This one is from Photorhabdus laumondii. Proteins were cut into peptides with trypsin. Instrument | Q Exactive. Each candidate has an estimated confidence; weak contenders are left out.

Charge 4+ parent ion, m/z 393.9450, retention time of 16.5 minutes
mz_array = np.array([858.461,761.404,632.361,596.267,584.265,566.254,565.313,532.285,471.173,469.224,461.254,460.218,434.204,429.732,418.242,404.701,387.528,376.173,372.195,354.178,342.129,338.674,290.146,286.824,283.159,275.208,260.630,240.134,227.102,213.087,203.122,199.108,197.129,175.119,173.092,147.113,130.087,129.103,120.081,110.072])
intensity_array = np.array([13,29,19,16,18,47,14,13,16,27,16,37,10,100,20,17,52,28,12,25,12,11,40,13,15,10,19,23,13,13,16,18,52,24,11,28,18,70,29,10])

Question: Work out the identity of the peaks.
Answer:
- 129.103: y1-H2O
- 130.087: y1-NH3
- 147.113: y1
- 240.134: b2-H2O
- 275.208: y2
- 286.824: y7³⁺
- 342.129: PED internal
- 354.178: b3-H2O
- 429.732: y7²⁺
- 471.173: PEDE internal
- 566.254: b5-H2O
- 584.265: b5
- 632.361: y5
- 761.404: y6
- 858.461: y7

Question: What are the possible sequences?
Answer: EKNPDMPEDELKK
ID confidence: 99%

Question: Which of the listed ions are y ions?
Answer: y1, y2, y5, y6 and y7.